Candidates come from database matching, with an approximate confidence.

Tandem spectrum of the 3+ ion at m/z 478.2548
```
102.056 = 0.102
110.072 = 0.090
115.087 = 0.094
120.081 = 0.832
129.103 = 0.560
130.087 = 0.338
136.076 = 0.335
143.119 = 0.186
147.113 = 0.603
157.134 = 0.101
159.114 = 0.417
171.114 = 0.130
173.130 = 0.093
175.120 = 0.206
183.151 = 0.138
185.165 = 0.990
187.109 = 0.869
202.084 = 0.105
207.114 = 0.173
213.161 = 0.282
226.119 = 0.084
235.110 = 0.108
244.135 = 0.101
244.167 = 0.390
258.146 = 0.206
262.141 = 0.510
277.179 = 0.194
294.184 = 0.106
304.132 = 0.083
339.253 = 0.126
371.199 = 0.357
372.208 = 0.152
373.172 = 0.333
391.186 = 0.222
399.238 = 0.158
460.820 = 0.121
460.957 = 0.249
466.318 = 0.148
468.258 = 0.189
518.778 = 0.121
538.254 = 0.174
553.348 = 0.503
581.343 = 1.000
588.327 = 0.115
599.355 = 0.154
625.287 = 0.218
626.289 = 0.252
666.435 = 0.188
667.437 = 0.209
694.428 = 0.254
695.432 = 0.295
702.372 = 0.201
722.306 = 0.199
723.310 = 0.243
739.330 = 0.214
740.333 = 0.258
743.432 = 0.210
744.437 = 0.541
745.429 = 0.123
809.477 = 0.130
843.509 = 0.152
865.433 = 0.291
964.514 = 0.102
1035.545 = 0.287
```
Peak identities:
147.11 y1 +K
262.14 y2 +D
391.19 y3 +E
538.25 y4 +F
625.29 y5 +S
739.33 y6 +N
468.26 b4
581.34 b5 +I
694.43 b6 +L
129.10 y1-18
130.09 y1-17
373.17 y3-18
722.31 y6-17
226.12 b4-17^2
187.11 a2
553.35 a5
666.44 a6
466.32 internal VRPI
102.06 E immonium
120.08 F immonium
Likeliest peptide: DVRPILNSFEDK
Reliability: 0.99
PTMs: none; Theoretical neutral mass: 1431.7358 Da; Share of listed intensity explained: 45%; Backbone bonds with an ion: 8 of 11; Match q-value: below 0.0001; Protein: Mitochondrial import inner membrane translocase subunit TIM50 (TIM50, Q02776); Protein's organism: Saccharomyces cerevisiae; Observed mass: 1431.743 Da
Another precursor seems to contribute: VLSVAVYNHYLR (3+), giving y1 175.12, b2 213.16, y4 588.33, y5 702.37, y6 865.43, y8 1035.55

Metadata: Taxon: Saccharomyces cerevisiae. Sample details: material: mitochondria; genotype: fmp40 deletion; method: Orbitrap Exploris 480, DDA positive mode. Peptides were generated by digestion with trypsin. Ions fragmented via HCD.